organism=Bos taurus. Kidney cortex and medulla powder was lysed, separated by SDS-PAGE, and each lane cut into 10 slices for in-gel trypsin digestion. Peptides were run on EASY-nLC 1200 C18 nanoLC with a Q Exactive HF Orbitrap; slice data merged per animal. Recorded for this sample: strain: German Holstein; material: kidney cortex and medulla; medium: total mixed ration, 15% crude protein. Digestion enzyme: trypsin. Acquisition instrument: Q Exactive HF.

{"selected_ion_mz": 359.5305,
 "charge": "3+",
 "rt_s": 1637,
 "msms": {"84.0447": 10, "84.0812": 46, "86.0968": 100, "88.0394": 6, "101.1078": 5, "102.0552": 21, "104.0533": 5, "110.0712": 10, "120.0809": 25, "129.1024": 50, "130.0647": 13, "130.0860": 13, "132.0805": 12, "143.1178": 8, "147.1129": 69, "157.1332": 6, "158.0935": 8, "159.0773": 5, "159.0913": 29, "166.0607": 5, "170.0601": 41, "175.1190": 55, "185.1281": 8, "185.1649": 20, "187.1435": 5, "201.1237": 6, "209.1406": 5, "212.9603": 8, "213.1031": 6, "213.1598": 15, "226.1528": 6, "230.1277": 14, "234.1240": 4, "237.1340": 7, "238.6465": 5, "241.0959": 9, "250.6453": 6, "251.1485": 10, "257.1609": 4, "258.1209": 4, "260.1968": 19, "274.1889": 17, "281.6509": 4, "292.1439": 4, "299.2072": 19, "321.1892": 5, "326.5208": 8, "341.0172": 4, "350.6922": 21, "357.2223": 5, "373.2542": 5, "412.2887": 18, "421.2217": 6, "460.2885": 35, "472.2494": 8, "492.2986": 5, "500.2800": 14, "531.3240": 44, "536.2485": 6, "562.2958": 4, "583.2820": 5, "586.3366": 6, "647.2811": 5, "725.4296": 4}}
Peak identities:
* 86.0968 = imm. L/I
* 175.1190 = y1
* 84.0812 = imm. K-NH3
* 102.0552 = imm. E
* 299.2072 = b3
* 412.2887 = b4
* 274.1889 = y2
* 84.0447 = imm. E-H2O
* 472.2494 = y4-CH4SO
* 158.0935 = y1-NH3
* 88.0394 = imm. D
* 536.2485 = y4
* 421.2217 = y3
* 104.0533 = imm. M
* 647.2811 = y5-H2O
* 101.1078 = a1
* 357.2223 = y3-CH4SO
* 257.1609 = y2-NH3
Putative peptide: KGILEDM[Oxidation]VR
How sure: secure, 99%
Next best: none close
Modifications: oxidation on M7 | Elemental formula: C45H81N13O15S | Theoretical neutral mass: 1075.5696 Da | Bonds covered: 6 of 8 | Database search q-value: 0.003 | Measured neutral mass: 1075.570 Da | Residues the ladder does not order: K1-I3